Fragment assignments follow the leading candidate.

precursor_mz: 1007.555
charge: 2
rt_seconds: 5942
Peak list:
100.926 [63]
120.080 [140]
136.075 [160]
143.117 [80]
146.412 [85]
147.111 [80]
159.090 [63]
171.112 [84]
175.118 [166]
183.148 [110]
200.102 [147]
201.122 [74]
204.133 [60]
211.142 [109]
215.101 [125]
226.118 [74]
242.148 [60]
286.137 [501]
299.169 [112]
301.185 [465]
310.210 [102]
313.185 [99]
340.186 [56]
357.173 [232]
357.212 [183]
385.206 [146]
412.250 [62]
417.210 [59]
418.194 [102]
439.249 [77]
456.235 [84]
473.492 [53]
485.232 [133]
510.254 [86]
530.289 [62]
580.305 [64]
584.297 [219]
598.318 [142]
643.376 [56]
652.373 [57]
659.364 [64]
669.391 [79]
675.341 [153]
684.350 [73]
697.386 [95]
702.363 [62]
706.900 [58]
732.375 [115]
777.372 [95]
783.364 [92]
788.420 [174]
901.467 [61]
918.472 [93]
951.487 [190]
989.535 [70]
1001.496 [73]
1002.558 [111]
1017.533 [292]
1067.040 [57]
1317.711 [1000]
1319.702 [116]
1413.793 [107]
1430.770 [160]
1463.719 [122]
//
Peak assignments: 147.111 (y1+), 204.133 (y2+), 301.185 (y3+), 675.341 (y6+), 788.420 (y7+), 1002.558 (y9+), 1317.711 (y12+), 659.364 (y12++), 215.101 (b2+), 286.137 (b3+), 385.206 (b4+), 584.297 (b6+), 697.386 (b7+), 706.900 (y13-H2O++), 357.212 (a4+), 669.391 (a7+), 143.117 (internal AV-CO), 171.112 (internal AV), 183.148 (internal LP-CO), 200.102 (internal AQ), 211.142 (internal LP), 242.148 (internal QL), 299.169 (internal VAQ), 313.185 (internal AQL), 357.173 (internal DAVA), 412.250 (internal VAQL), 417.210 (internal PFAT), 643.376 (internal PFATII), 120.080 (immonium F), 159.090 (immonium W)
Ranked matches:
1. VDAVAQLPFATIIGW[Dioxidation]VPGK [0.85]
2. anything else [0.15]
Chemical formula: C95H148N22O26
Share of listed intensity explained: 59%
Measured neutral mass: 2013.095 Da
Order not shown by the fragments: V1-D2, A5-Q6, P8-A10, T11-I12, G14-V16

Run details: The sample under study is from Marchantia polymorpha. The sample: run type: fraction series; material: thallus with rhizoids; pooled conditions: Tak-1, Tak-2, Mpfer-1, Mpmri-1; extract: strong cation exchange fractionation; fraction: SCX fraction 7. The protease here was trypsin. Acquired on Q Exactive Plus with HCD.